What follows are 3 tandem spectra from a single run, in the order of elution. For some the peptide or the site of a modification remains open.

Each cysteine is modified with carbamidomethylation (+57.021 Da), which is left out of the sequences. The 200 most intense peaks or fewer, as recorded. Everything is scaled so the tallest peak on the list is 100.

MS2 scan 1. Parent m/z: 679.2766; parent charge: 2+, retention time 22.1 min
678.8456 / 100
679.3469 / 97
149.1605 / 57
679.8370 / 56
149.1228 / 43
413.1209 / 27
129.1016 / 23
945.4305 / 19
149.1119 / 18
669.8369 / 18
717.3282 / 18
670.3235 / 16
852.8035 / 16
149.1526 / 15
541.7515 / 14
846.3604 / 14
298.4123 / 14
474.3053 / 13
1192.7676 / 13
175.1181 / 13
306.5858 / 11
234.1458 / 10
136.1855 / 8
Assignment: DCHVEPCPESK
Match probability: 0.99
Lower-ranked matches: none found
Precursor error: -3.8 ppm; Source protein: ERO1-like protein beta (ERO1B, Q86YB8); Residues: 94-104
What each peak is: 129.1016 = y1-H2O+ | 234.1458 = y2+ | 413.1209 = b3+ | 541.7515 = y9++ | 717.3282 = y6+ | 846.3604 = y7+ | 945.4305 = y8+

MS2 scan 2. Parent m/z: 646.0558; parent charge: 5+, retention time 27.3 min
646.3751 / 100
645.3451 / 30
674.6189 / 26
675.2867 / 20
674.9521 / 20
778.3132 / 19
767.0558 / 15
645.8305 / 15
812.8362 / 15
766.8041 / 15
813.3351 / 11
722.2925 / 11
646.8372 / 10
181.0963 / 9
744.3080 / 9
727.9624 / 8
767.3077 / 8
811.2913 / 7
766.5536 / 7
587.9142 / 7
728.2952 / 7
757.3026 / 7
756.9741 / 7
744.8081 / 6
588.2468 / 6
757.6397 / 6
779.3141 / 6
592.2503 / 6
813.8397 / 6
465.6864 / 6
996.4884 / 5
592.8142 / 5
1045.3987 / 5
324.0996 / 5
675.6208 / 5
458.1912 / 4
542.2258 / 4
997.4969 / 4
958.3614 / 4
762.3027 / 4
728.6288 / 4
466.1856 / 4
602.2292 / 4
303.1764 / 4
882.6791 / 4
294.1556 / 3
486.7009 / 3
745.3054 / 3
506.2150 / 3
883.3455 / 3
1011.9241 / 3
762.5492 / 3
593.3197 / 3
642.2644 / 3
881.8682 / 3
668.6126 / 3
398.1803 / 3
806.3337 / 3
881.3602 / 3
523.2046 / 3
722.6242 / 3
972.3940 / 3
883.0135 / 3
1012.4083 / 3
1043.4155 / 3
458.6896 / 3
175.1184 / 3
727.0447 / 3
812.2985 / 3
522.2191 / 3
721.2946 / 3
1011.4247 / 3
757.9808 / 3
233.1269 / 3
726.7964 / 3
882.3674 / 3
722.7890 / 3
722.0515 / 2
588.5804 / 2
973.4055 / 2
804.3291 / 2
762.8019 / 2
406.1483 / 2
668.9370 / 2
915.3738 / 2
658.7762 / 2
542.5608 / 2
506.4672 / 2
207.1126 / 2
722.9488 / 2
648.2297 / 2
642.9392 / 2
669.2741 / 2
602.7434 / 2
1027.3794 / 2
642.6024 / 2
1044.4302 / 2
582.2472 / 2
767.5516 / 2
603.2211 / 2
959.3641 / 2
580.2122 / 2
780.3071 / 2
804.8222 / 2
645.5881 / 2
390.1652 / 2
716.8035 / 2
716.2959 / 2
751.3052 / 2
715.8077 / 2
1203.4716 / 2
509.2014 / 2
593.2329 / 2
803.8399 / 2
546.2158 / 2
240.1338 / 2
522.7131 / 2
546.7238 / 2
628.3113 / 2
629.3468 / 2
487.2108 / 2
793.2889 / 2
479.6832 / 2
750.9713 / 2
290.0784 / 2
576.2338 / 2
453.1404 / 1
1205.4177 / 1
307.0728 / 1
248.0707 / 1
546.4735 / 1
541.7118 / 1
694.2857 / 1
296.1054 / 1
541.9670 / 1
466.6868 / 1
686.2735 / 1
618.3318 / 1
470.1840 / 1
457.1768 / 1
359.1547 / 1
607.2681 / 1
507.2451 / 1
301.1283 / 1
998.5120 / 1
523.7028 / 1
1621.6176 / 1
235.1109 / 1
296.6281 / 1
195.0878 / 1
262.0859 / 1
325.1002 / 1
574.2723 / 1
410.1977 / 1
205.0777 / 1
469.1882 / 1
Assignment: YCEKDDFSCPYHHGNLCAGHGECEAGR
Match probability: 0.99
Lower-ranked matches: none found
Precursor error: -3.7 ppm; Source protein: Integrin beta-8 (ITGB8, P26012); Residues: 545-571
What each peak is: 175.1184 = y1+ | 195.0878 = HG internal | 248.0707 = SC internal | 262.0859 = CE-CO internal | 290.0784 = CE internal | 296.1054 = a2+ | 296.6281 = y5++ | 301.1283 = YH internal | 303.1764 = y3+ | 324.0996 = b2+ | 325.1002 = b2+ 13C | 359.1547 = KDD internal | 398.1803 = PYH internal | 406.1483 = b6++ | 453.1404 = b3+ | 458.1912 = y8++ | 458.6896 = y8++ 13C | 479.6832 = b7++ | 486.7009 = y9++ | 522.2191 = y10++ | 523.2046 = b8++ | 523.7028 = b8++ 13C | 542.2258 = y15+++ | 542.5608 = y15+++ 13C | 587.9142 = y16+++ | 588.2468 = y16+++ 13C | 588.5804 = y16+++ 13C2 | 592.2503 = y5+ | 593.2329 = y11-H2O++ | 602.2292 = y11++ | 603.2211 = b9++ | 642.2644 = y17+++ | 642.6024 = y17+++ 13C | 642.9392 = y17+++ 13C2 | 658.7762 = y12++ | 674.6189 = y18+++ | 674.9521 = y18+++ 13C | 675.2867 = y18+++ 13C2 | 675.6208 = y18+++ 13C3 | 721.2946 = y6+ | 727.9624 = y19+++ | 728.2952 = y19+++ 13C | 728.6288 = y19+++ 13C2 | 744.3080 = y14++ | 744.8081 = y14++ 13C | 745.3054 = y14++ 13C2 | 756.9741 = y20+++ | 757.3026 = y20+++ 13C | 757.6397 = y20+++ 13C2 | 757.9808 = y20+++ 13C3 | 778.3132 = y7+ | 779.3141 = y7+ 13C | 793.2889 = b6-H2O+ | 803.8399 = y15-H2O++ | 804.3291 = y15-NH3++ | 811.2913 = b6+ | 812.2985 = b6+ 13C | 812.8362 = y15++ | 813.3351 = y15++ 13C | 813.8397 = y15++ 13C2 | 881.3602 = y16++ | 881.8682 = y16++ 13C | 882.3674 = y16++ 13C2 | 882.6791 = y23+++ | 883.0135 = y23+++ 13C | 883.3455 = y23+++ 13C2 | 915.3738 = y8+ | 958.3614 = b7+ | 959.3641 = b7+ 13C | 972.3940 = y9+ | 973.4055 = y9+ 13C | 1011.4247 = y18++ | 1011.9241 = y18++ 13C | 1012.4083 = b16++ | 1027.3794 = b8-H2O+ | 1045.3987 = b8+ | 1203.4716 = y11+ | 1205.4177 = b9+

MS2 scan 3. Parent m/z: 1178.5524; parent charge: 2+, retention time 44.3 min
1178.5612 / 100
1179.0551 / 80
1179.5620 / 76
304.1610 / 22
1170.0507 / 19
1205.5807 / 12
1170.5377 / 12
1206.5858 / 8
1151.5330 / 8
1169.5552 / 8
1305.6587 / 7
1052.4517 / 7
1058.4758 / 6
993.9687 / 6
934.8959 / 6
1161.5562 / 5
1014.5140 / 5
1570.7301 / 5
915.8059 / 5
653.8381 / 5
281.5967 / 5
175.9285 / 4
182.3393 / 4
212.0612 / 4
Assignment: KPSTEGGEEHVFENSPVLDER
Match probability: 0.60
Lower-ranked matches: none found
What each peak is: 304.1610 = y2+ | 1052.4517 = b10+ | 1151.5330 = b11+ | 1169.5552 = precursor-H2O++ | 1170.0507 = precursor-NH3++ | 1178.5612 = precursor++ | 1179.0551 = precursor++ 13C | 1179.5620 = precursor++ 13C2 | 1205.5807 = y10+ | 1206.5858 = y10+ 13C | 1570.7301 = y13+

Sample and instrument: Source species: Homo sapiens. Experimental condition: material: retinal pigment epithelium, organelle-enriched fraction; clinical group: no AMD (Minnesota Grading System stage 1). The proteins underwent trypsin digestion. Spectra were acquired on Orbitrap Fusion Lumos.